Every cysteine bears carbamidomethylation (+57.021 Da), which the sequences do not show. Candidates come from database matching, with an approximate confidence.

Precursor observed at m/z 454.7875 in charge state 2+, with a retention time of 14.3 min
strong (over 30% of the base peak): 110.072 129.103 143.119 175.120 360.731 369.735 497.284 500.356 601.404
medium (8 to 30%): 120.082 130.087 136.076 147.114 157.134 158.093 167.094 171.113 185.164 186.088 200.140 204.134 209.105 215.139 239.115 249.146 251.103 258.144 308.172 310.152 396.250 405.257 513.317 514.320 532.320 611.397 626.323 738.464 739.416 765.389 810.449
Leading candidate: VAHTLVLR (confidence 99%)
Molecular formula: C41H73N13O10 | Precursor mass error: +0.1 ppm | Explained intensity: 56% | Cleavages seen: 5 of 7 | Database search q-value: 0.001 | Measured neutral mass: 907.560 Da
Identified fragments: y1 +R at 175.120, y4 +LVL at 500.356, y5 +T at 601.404, y6 +H at 738.464, y6(2+) at 369.735, y7(2+) +A at 405.257, b2 +VA at 171.113, b3 +H at 308.172, y1-NH3 at 158.093, y6-H2O(2+) at 360.731, y7-H2O(2+) at 396.250, a2 at 143.119, int. AH at 209.105, int. TL at 215.139, int. HT at 239.115, int. AHT at 310.152, Imm-H at 110.072

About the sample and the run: Protease: trypsin. Fragmentation by HCD; spectra measured on Q Exactive HF.